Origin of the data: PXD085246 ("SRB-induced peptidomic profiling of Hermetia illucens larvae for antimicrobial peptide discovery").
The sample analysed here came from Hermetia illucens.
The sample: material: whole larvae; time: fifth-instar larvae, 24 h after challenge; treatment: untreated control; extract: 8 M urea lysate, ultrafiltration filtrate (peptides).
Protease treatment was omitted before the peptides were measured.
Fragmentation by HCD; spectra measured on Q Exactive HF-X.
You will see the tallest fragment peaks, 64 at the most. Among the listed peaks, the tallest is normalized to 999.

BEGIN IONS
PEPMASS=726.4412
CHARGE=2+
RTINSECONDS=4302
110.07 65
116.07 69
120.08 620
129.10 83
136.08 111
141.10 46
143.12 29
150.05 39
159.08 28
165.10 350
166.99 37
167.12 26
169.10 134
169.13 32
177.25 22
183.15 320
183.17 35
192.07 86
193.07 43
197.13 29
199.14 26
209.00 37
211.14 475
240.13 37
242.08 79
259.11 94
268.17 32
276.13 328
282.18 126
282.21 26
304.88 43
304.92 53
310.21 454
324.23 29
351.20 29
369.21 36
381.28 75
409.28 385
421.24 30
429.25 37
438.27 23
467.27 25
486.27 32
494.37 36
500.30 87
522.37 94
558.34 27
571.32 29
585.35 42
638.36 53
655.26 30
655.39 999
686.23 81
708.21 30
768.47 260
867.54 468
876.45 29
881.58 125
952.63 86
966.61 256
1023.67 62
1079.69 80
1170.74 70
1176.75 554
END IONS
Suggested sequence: FQPLVVIPGVGRVA [99%]
Elemental formula: C69H114N18O16 | Mass error: +1.3 ppm | Intensity explained: 68% | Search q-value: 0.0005 | Protein: Carboxylesterase type B domain-containing protein (HERILL_LOCUS4234, A0A7R8YPU3) | Species: Hermetia illucens | Order not shown by the fragments: F1-Q2, G9-A14
Fragment matches: y6 = 558.34; y7 = 655.39; y8 = 768.47; y9 = 867.54; y10 = 966.61; y11 = 1079.69; y12 = 1176.75; b2 = 276.13; b4 = 486.27; b5 = 585.35; y7-17 = 638.36; b2-17 = 259.11; int PL-28 = 183.15; int VV = 199.14; int PL = 211.14; int IPG = 268.17; int PLV = 310.21; int PLVV = 409.28; int PGVGR = 467.27; int PLVVI = 522.37; imm(F) = 120.08